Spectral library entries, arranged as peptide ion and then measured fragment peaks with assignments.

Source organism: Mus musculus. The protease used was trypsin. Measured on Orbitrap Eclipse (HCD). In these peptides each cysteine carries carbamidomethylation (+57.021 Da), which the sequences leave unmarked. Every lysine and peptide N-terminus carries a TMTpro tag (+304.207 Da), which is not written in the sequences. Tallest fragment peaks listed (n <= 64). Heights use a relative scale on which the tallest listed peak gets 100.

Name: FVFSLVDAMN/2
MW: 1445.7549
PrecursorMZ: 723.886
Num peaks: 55
110.358 3
120.081 18 immonium F
123.006 3
124.911 3
138.823 3
144.832 3
149.271 3
151.701 3
152.640 4
173.128 5 SL-28 internal
181.597 19
181.604 48
185.165 4
199.429 4
201.123 6 SL internal
215.103 12 VD internal
217.097 14
231.935 5
238.674 4
247.075 5 y2-17
264.102 11 y2
266.068 4
273.921 4
286.141 6 VDA internal
305.215 5 whole tag
311.723 5
322.974 4
328.187 5 LVD internal
383.161 4
384.225 24
393.230 5
415.219 6 SLVD internal
424.288 11 a1
440.766 4
452.283 56 b1
489.571 5
523.357 8 a2
551.352 82 b2
632.892 4
662.086 4
670.424 6 a3
698.420 58 b3
728.960 4
757.457 8 a4
767.442 92 b4-18
785.452 100 b4
870.543 10 a5
880.525 26 b5-18
898.536 37 b5
933.432 5
973.203 4
1017.017 5
1112.631 12 b7
1174.629 5
1441.089 5
Conf.: 0.99

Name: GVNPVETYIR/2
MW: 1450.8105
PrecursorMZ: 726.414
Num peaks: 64
136.076 7 immonium Y
143.408 3
169.134 4
175.119 27 y1
181.602 57
230.171 13
233.180 6
249.161 3
271.177 7 y2-17
288.204 6 y2
305.215 8 whole tag
323.225 4
326.171 8 PVE internal
336.703 4
362.236 15 b1
372.241 5
386.238 8
409.209 3
433.310 10 a2
433.874 3
442.274 5
450.759 5
451.266 5 y3
451.320 7
461.305 16 b2
491.279 4
552.315 33 y4
572.270 4
575.347 40 b3
590.279 5 PVETY internal
610.332 3
681.356 5 y5
704.399 4
717.825 4
743.472 4 a5
771.468 10 b5
860.454 4 y7-17
877.478 25 y7
900.509 11 b6
961.516 6
974.495 13 y8-17
983.549 9 b7-18
991.521 19 y8
1001.561 7 b7
1090.590 6 y9
1114.442 3
1146.618 4 b8-18
1147.612 9
1164.619 5 b8
1204.619 4
1222.651 16
1247.655 5
1273.656 17
1276.669 6
1277.665 11
1279.680 13
1290.681 100
1291.564 4
1294.691 54
1295.693 60
1296.699 79
1318.682 5
1324.686 6
1325.698 7
Conf.: 0.99